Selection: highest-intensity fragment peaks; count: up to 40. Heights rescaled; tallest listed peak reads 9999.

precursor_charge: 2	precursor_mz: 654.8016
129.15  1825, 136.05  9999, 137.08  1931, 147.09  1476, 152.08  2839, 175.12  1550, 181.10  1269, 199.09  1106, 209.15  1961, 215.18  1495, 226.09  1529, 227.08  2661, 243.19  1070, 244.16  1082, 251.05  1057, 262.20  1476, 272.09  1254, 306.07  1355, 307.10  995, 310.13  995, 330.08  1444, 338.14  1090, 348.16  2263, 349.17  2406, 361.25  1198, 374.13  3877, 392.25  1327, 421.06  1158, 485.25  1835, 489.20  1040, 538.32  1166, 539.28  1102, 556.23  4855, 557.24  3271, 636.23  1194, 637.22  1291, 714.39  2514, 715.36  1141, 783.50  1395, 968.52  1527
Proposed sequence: LEGQS[Phospho]PQQVSR
Confidence in the match: very high
Runners-up: none
Chemical formula: C50H86N17O22P
Monoisotopic mass: 1307.5871 Da
Matched intensity: 24%
Source protein: Tax1-binding protein 1 homolog (Tax1bp1, Q3UKC1)
Organism: Mus musculus
Neutral mass: 1307.589 Da
Ions assigned: 175.12 -> y1 | 262.20 -> y2 | 361.25 -> y3 | 489.20 -> y4 | 714.39 -> y6 | 243.19 -> b2 | 244.16 -> y2-H2O | 783.50 -> y7-H3PO4 | 392.25 -> y7-H3PO4++ | 968.52 -> y9-H3PO4 | 215.18 -> a2 | 272.09 -> a3 | 715.36 -> y6 13C

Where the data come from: Taxonomy: Mus musculus. Instrument | Orbitrap Fusion Lumos. Low-resolution MS/MS; allow 0.5 m/z on fragment masses.